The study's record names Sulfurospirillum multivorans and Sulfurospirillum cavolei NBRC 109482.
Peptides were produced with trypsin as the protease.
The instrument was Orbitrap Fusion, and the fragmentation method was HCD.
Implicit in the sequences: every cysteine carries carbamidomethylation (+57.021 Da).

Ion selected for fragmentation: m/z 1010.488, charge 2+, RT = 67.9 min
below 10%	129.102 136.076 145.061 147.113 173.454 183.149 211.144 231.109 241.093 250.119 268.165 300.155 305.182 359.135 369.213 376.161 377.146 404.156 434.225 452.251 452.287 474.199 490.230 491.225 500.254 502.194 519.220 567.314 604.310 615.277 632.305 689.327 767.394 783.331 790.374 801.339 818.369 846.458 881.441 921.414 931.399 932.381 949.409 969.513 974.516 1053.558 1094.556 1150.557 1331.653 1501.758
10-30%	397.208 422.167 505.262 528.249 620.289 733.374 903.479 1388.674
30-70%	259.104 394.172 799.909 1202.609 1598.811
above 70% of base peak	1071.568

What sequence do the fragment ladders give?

A precursor at m/z 1010.488 with charge 2+ means a neutral mass of 2018.961 Da.

y ions: C-terminus first, starting mass water plus a proton (19.018):
y1 147.113: +128.095 = K
y3 305.182: +158.069 = a gap (could be A + S, or G + T, in either order)
y4 434.225: +129.043 = E
y5 505.262: +71.037 = A
y6 620.289: +115.027 = D
y7 733.374: +113.085 = L/I
y8 846.458: +113.084 = L/I
y9 903.479: +57.021 = G
y10 974.516: +71.037 = A
y11 1071.568: +97.052 = P
y12 1202.609: +131.041 = M
y13 1331.653: +129.044 = E
y14 1388.674: +57.021 = G
y15 1501.758: +113.084 = L/I
y16 1598.811: +97.053 = P
From the final y ion to the whole peptide (MH+): 421.16 = an open gap

b series | from N-terminus | start H+ (1.007):
b2 145.061: +144.054 = a gap (could be G + S, in either order)
b3 259.104: +114.043 = N
b4 422.167: +163.063 = Y
b5 519.220: +97.053 = P
b6 632.305: +113.085 = L/I
b7 689.327: +57.022 = G
b8 818.369: +129.042 = E
b9 949.409: +131.040 = M

The steps fix [144.054 Da]NYPLGEMPAGLLDAE[158.069 Da]K, where a mass stands for residues that they leave open. Each L may be isoleucine.

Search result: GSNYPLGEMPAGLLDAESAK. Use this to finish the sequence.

144.054 Da is GS, whose residues add up to 144.053.
158.069 Da is SA, whose residues add up to 158.069.
Total: 2018.962 Da calculated, 2018.961 Da from the precursor.

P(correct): 99%
Matched peaks:
m/z 1071.568: y11
m/z 799.909: y16^2
m/z 1598.811: y16
m/z 1202.609: y12
m/z 259.104: b3
m/z 394.172: a4
m/z 1388.674: y14
m/z 397.208: int PLGE
m/z 528.249: int PLGEM
m/z 505.262: y5
m/z 422.167: b4
m/z 903.479: y9
m/z 620.289: y6
m/z 733.374: y7
m/z 183.149: int PL-CO
m/z 881.441: y17^2
m/z 211.144: int PL
m/z 1331.653: y13
m/z 305.182: y3
m/z 1501.758: y15
m/z 949.409: b9
m/z 818.369: b8
m/z 974.516: y10
m/z 241.093: b3-H2O
m/z 632.305: b6
m/z 519.220: b5
m/z 136.076: immonium Y
m/z 268.165: int PLG
m/z 567.314: int PAGLLD
m/z 434.225: y4
m/z 231.109: a3
m/z 1053.558: y11-H2O
m/z 147.113: y1
m/z 846.458: y8
m/z 129.102: y1-H2O
m/z 502.194: b5-NH3
m/z 491.225: a5
m/z 604.310: a6
m/z 931.399: b9-H2O
m/z 404.156: b4-H2O
m/z 932.381: b9-NH3
m/z 790.374: a8
m/z 921.414: a9
m/z 689.327: b7
m/z 801.339: b8-NH3
m/z 615.277: b6-NH3
m/z 145.061: b2
m/z 300.155: int LGE
m/z 452.287: int PAGLL